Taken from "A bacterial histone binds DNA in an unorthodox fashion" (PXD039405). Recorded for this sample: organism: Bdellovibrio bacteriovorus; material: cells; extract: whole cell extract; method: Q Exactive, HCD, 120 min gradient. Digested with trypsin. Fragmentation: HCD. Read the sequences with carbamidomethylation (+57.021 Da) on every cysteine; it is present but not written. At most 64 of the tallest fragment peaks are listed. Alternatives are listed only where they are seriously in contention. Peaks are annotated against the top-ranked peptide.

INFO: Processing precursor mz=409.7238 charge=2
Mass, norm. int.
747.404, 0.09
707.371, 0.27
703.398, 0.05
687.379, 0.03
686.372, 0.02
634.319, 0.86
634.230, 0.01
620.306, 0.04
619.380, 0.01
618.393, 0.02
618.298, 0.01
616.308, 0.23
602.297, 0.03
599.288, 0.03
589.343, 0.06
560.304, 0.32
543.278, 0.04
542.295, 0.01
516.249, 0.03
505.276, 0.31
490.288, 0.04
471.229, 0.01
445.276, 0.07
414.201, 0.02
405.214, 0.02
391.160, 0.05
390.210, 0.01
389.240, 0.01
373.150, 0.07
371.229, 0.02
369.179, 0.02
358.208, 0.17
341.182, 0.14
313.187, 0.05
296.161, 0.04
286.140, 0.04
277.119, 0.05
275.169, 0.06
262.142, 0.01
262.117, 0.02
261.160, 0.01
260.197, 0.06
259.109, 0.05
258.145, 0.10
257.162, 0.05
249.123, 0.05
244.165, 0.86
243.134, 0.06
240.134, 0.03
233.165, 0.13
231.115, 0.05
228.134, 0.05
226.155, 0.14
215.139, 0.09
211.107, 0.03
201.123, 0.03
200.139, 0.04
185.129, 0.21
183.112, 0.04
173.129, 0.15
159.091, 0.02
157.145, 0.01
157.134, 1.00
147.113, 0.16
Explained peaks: 147.113 -> y1 | 157.134 -> a2 | 185.129 -> b2 | 215.139 -> LE-CO internal | 226.155 -> y2-H2O | 243.134 -> LE internal | 244.165 -> y2 | 249.123 -> EF-CO internal | 259.109 -> EF-H2O internal | 262.117 -> FN internal | 277.119 -> EF internal | 296.161 -> b3-H2O | 341.182 -> y3-NH3 | 358.208 -> y3 | 373.150 -> EFN-H2O internal | 391.160 -> EFN internal | 505.276 -> y4 | 616.308 -> y5-H2O | 634.319 -> y5 | 747.404 -> y6
Match: ALEFNPK
Probability correct: 99%
PTMs: none; Error: -0.4 ppm; Intensity explained: 68%; Backbone bonds with an ion: 6 of 6; Stretches of unproven order: none